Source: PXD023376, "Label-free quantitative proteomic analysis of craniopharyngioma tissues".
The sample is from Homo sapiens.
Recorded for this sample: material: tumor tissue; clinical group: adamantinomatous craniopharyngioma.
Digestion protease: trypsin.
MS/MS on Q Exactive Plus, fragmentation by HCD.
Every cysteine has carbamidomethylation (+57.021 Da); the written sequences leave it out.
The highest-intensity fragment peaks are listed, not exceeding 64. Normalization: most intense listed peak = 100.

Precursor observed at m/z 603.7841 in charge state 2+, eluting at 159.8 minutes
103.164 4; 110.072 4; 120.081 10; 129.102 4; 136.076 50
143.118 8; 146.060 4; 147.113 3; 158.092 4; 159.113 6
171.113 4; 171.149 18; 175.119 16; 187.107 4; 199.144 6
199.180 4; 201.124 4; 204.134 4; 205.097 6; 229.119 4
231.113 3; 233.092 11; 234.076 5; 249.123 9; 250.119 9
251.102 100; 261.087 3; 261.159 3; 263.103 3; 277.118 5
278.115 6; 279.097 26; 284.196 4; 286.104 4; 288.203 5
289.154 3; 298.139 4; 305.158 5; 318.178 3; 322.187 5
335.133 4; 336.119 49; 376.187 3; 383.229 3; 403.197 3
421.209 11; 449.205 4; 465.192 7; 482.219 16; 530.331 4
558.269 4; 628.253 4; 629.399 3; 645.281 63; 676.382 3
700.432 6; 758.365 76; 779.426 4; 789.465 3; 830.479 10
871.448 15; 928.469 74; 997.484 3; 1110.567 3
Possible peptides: {"N[Deamidated]YGLLYCFR": "secure, 99%"}
Modifications: deamidation on N1 | Elemental formula: C56H79N13O15S | Monoisotopic mass: 1205.5539 Da | Mass error: -0.2 ppm | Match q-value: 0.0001 | Neutral mass: 1205.554 Da | Order not fixed by the main ion series: N1-Y2
Fragment annotation:
y1 175.12
y2 322.19
y3 482.22
y4 645.28
y5 758.37
y6 871.45
y7 928.47
b2 279.10
b3 336.12
b4 449.21
y1-NH3 158.09
y2-NH3 305.16
y3-NH3 465.19
y4-NH3 628.25
b2-H2O 261.09
a2 251.10
a4 421.21
GL-CO internal 143.12
GL internal 171.11
GLL internal 284.20
F immonium 120.08
Y immonium 136.08